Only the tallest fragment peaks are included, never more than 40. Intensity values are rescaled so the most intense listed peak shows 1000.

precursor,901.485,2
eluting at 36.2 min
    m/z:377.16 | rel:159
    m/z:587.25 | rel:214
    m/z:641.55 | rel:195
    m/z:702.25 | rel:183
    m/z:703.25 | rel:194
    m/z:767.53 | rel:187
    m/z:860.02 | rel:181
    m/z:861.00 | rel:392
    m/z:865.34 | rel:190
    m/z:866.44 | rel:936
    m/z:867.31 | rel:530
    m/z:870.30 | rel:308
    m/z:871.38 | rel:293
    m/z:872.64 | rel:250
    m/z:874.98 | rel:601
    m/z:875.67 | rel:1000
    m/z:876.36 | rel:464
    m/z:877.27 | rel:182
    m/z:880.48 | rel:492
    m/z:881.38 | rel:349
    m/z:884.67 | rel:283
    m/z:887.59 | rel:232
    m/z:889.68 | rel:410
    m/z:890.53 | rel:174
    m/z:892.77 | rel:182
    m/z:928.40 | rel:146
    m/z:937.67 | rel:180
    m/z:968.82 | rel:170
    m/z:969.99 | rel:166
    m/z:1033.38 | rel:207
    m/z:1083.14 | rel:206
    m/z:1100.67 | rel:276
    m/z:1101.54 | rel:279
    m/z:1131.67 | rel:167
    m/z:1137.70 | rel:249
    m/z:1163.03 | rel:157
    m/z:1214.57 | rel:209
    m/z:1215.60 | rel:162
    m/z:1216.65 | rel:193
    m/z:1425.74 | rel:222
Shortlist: {"LVEFVLNDGIDPLTEK": 0.90}
Modified residues: none | Theoretical neutral mass: 1800.9509 Da | Explained intensity: 17% | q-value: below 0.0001 | Species: Eubacterium limosum | Precursor neutral mass: 1800.955 Da | Order not shown by the fragments: L1-V5, N7-D8, G9-I10, P12-L13, T14-K16
Explained peaks:
mz,ion
1101.54,y10
1100.67,b10
872.64,y8
1425.74,b13
587.25,y5
1214.57,y11
702.25,y6
892.77,parent-18^2
377.16,y3

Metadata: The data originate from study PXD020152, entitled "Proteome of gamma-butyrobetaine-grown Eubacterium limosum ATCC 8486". Derived from Eubacterium limosum. The sample: strain: ATCC 8486; genome: CP019962.1; material: cells; treatment: gamma-butyrobetaine as growth substrate; dose: 50 mM; medium: defined anaerobic low salt medium. Proteins were cut into peptides with trypsin. Acquisition instrument: Orbitrap Fusion. Fragment masses are of low resolution, good to about 0.5 m/z.